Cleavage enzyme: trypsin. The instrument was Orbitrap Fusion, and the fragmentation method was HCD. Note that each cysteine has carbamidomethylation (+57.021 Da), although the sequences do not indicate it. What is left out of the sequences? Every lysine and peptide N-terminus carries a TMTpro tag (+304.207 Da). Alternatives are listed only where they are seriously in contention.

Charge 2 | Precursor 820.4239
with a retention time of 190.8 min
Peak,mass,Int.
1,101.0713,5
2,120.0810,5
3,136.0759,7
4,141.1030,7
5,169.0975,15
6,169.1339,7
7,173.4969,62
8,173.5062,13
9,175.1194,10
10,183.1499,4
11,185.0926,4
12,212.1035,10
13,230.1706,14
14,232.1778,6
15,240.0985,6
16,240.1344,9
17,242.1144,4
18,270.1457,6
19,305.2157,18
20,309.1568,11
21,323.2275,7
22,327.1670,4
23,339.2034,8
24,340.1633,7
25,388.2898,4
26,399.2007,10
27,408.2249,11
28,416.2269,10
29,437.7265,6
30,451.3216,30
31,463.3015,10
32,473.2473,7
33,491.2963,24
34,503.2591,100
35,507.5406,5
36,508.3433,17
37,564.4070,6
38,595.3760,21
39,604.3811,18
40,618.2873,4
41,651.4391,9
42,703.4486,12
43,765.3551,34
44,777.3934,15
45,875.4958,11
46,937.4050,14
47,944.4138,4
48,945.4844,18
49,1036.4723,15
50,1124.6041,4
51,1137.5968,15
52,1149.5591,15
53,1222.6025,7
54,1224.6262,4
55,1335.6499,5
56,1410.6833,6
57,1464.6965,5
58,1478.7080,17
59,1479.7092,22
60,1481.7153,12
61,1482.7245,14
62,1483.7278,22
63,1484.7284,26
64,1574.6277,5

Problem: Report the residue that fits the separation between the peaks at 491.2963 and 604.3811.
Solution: For a gap of 113.0848, the match is leucine or isoleucine (L/I), with residue mass 113.0841.

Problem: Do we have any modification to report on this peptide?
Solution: No reportable modification.

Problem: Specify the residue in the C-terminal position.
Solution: Arginine [R].

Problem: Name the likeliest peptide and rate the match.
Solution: WIVGDFDSPSGR, 99%

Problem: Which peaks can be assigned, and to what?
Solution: 120.0810 (imm F); 175.1194 (y1); 242.1144 (internal-PSG); 305.2157 (cleaved tag); 399.2007 (y4-NH3); 416.2269 (y4); 463.3015 (a1); 491.2963 (b1); 503.2591 (y5); 604.3811 (b2); 618.2873 (y6); 703.4486 (b3); 765.3551 (y7); 875.4958 (b5); 937.4050 (y9); 1036.4723 (y10); 1137.5968 (b7); 1149.5591 (y11); 1224.6262 (b8)

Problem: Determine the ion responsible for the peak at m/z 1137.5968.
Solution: m/z 1137.5968, ion b7, the first 7 residues (WIVGDFD), charge 1+.